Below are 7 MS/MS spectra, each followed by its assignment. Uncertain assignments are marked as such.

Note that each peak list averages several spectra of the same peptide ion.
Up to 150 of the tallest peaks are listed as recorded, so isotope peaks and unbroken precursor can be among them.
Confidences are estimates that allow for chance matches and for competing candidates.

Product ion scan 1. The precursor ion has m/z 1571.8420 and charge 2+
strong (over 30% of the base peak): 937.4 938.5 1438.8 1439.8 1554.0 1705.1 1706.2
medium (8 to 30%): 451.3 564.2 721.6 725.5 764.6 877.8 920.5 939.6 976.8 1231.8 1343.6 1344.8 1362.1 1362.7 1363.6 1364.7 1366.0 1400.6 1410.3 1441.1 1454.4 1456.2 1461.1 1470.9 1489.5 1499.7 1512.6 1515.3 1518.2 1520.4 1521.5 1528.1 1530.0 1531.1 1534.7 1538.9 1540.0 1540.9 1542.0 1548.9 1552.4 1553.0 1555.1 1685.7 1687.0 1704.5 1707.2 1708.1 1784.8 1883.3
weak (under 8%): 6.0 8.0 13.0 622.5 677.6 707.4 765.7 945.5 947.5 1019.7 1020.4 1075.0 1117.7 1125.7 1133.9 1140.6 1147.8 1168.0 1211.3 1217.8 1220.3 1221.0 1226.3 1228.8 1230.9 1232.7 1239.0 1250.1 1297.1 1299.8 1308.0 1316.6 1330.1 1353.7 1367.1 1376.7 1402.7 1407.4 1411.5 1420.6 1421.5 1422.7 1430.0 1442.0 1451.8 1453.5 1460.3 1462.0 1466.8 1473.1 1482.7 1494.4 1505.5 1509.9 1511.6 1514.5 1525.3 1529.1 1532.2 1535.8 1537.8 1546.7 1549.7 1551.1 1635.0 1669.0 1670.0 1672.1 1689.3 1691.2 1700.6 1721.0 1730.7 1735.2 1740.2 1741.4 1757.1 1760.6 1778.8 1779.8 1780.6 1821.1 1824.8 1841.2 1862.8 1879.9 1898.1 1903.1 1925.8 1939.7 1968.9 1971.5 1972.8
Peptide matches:
#1 (+304.21)-N(+0.98)GTFPDPTSTDNPEFQIVLSIIK(+304.21) (99%)
Protein: Adenosylhomocysteinase 2 (SAHH2, Q9LK36); Organism: Arabidopsis thaliana; Stretches of unproven order: N1-F4, P5-D6, P7-D11, P13-E14, Q16-I17
Annotation: 451.3: y1, 677.6: y3, 764.6: y4, 877.8: y5, 976.8: y6, 1217.8: y8, 1364.7: y9, 1705.1: y12, 725.5: b4, 937.4: b6, 1438.8: b11, 1553.0: b12, 1778.8: b14, 1903.1: y14-H2O, 707.4: b4-H2O, 920.5: b6-NH3, 1117.7: b8-H2O, 1420.6: b11-H2O, 1534.7: b12-H2O, 765.7: y4 M+1, 938.5: b6 M+1, 1421.5: b11-H2O M+1, 1439.8: b11 M+1, 1706.2: y12 M+1, 1779.8: b14 M+1

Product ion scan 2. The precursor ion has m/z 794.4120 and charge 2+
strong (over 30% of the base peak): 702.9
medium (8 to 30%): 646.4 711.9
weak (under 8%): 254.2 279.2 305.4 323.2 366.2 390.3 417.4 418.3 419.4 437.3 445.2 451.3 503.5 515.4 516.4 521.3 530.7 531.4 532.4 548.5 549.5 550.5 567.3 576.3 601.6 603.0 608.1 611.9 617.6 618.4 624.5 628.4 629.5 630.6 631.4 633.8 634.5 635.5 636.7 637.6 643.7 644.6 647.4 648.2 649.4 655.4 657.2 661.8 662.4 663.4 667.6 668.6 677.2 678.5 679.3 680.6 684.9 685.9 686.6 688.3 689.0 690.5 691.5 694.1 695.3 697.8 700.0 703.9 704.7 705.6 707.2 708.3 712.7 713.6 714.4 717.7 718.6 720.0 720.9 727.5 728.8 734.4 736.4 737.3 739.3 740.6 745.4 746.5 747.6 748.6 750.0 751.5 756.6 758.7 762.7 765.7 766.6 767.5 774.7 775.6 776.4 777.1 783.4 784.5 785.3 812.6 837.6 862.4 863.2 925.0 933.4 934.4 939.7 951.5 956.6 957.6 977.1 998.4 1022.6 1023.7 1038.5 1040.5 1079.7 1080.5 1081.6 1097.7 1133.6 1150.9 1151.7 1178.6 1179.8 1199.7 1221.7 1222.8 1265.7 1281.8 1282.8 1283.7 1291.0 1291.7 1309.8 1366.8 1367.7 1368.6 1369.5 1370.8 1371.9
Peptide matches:
#1 (+304.21)-GGETSTNSIASIF (90%)
Stretches of unproven order: G1-A10, I12-F13
Annotation: 1222.8: b10, 1309.8: b11, 531.4: b3-NH3, 1291.7: b11-H2O, 532.4: b3-NH3 M+1

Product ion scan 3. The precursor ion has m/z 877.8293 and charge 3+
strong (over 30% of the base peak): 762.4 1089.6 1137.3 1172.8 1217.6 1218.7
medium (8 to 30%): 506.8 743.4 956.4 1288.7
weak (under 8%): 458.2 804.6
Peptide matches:
#1 (+304.21)-M(+15.99)APPLVTLLSAEPEIQYVALR (60%)
Annotation: 458.2: y4, 1217.6: y10, 1288.7: y11, 1137.3: b18^2, 1172.8: b19^2, 506.8: b7-H2O^2, 1218.7: y10 M+1

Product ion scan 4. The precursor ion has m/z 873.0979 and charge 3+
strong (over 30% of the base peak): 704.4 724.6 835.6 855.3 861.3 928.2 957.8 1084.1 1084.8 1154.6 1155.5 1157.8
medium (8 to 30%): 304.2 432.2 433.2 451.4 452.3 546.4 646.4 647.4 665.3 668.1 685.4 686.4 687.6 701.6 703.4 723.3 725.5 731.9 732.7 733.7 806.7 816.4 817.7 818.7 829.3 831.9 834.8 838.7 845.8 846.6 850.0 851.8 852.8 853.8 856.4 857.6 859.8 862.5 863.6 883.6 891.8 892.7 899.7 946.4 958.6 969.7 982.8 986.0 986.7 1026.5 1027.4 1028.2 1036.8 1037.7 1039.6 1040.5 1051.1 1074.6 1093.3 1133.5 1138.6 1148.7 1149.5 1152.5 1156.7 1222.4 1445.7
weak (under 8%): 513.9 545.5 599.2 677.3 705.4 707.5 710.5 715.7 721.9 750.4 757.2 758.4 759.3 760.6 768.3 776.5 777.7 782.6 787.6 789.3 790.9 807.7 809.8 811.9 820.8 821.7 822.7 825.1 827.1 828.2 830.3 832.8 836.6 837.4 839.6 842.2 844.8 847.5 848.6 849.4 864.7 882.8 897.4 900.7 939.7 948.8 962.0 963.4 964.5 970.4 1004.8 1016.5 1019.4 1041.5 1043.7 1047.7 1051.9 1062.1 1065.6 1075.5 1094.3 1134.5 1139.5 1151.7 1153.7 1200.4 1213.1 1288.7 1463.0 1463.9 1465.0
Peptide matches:
#1 (+304.21)-M(+15.99)PSAVGYQPTLSTEMGTLQ(+0.98)ER (85%)
#2 (+304.21)-M(+15.99)PSAVGYQ(+0.98)PTLSTEMGTLQER (10%)
The doubt is over which residue is modified.
Protein: ATP synthase subunit beta, chloroplastic (atpB, P19366); Organism: Arabidopsis thaliana; Stretches of unproven order: P2-A4, V5-G6, Y7-Q8, P9-L11, T13-E14
Annotation (top candidate): 304.2: y2, 433.2: y3, 546.4: y4, 647.4: y5, 704.4: y6, 835.6: y7, 1065.6: y9, 1152.5: y10, 452.3: b1, 707.5: b4, 863.6: b6, 1154.6: b8, 733.7: b11^2, 957.8: b15^2, 986.0: b16^2, 1036.8: b17^2, 1093.3: b18^2, 1157.8: b19^2, 1222.4: b20^2, 686.4: y6-H2O, 668.1: b10-H2O^2, 724.6: b11-H2O^2, 1148.7: b19-H2O^2, 687.6: y6-H2O M+1, 705.4: y6 M+1, 836.6: y7 M+1, 864.7: b6 M+1, 1153.7: y10 M+1, 1155.5: b8 M+1

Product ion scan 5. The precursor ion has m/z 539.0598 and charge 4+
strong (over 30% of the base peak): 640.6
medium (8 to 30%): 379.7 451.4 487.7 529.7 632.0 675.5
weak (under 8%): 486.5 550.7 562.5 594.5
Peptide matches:
#1 (+304.21)-TVAVTVNGEIYNHK(+304.21) (60%)
Annotation: 451.4: y1, 550.7: y12^3, 675.5: b4, 486.5: b7-H2O^2

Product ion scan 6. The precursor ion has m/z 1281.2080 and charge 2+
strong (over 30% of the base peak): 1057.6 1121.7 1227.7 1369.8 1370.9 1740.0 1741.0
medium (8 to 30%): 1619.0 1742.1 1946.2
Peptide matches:
#1 (+304.21)-STLTDSLVAAAGIIAQEVAGDVR (90%)
Protein: Elongation factor 2 (LOS1, Q9ASR1); Organism: Arabidopsis thaliana; Stretches of unproven order: S1-D5, S6-V8, G12-I13, I14-E17, V18-R23
Annotation: 1057.6: y10, 1227.7: y12, 1369.8: y14, 1740.0: y18, 1121.7: b8, 1946.2: b17, 1370.9: y14 M+1, 1741.0: y18 M+1

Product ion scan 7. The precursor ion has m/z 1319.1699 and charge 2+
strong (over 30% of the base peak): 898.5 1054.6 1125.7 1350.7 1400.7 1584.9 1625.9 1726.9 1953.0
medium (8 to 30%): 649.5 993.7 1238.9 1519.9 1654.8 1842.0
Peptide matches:
#1 (+304.21)-SGSLFDNVLIC(+57.02)DDPDYAK(+304.21) (90%)
Protein: Calreticulin-2 (CRT2, Q38858); Organism: Arabidopsis thaliana; Stretches of unproven order: S1-L4, N7-L9, C11-D12, D13-D15, Y16-K18
Annotation: 1400.7: y9, 1726.9: y12, 1842.0: y13, 649.5: b4, 1350.7: b10, 1625.9: b12, 1953.0: b15

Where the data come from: Sample source (organism): Arabidopsis thaliana. Fragmentation = CID. Low-resolution MS/MS; allow 0.5 m/z on fragment masses.